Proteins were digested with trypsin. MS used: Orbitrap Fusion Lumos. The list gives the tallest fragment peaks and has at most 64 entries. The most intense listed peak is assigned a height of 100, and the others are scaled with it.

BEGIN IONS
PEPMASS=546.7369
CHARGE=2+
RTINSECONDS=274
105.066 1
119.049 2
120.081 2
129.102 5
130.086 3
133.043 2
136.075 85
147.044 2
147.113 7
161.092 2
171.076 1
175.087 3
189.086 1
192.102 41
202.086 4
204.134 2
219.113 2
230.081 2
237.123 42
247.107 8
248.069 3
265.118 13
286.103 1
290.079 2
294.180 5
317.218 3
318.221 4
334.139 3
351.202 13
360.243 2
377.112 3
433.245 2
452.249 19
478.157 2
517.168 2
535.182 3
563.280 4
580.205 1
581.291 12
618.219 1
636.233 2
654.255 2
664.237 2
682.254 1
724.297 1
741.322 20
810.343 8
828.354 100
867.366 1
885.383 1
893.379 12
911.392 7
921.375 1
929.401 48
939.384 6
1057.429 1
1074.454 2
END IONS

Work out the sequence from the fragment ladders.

Charge 2+ and m/z 546.7369 put the neutral mass of the precursor at 1091.459 Da.

y series, read from the C-terminus, starting from water plus a proton (19.018):
y1 147.113: +128.095 = K
y2 294.180: +147.067 = F
y3 351.202: +57.022 = G
y4 452.249: +101.047 = T
y5 581.291: +129.042 = E
y6 741.322: +160.031 = C(+57.02)
y7 828.354: +87.032 = S
y8 929.401: +101.047 = T
From the last y ion up to MH+: 163.07 = Y

The peptide matched here is YTSC(+57.02)ETGFK; its mass is calculated as 1091.459 Da.

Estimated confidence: 0.99
Fragment matches: Imm-F = 120.081; y1-H2O+ = 129.102; y1-NH3+ = 130.086; Imm-C(cam) = 133.043; Imm-Y = 136.075; y1+ = 147.113; int(TS-CO) = 161.092; int(TS-H2O) = 171.076; int(TS) = 189.086; a2+ = 237.123; b2-H2O+ = 247.107; int(SC(+57.02)) = 248.069; b2+ = 265.118; int(C(+57.02)E) = 290.079; y2+ = 294.180; b3-H2O+ = 334.139; y3+ = 351.202; int(SC(+57.02)E) = 377.112; y4+ = 452.249; int(TSC(+57.02)E) = 478.157; y5-H2O+ = 563.280; y5+ = 581.291; y6-NH3+ = 724.297; y6+ = 741.322; y7-H2O+ = 810.343; y7+ = 828.354; y8-H2O+ = 911.392; y8+ = 929.401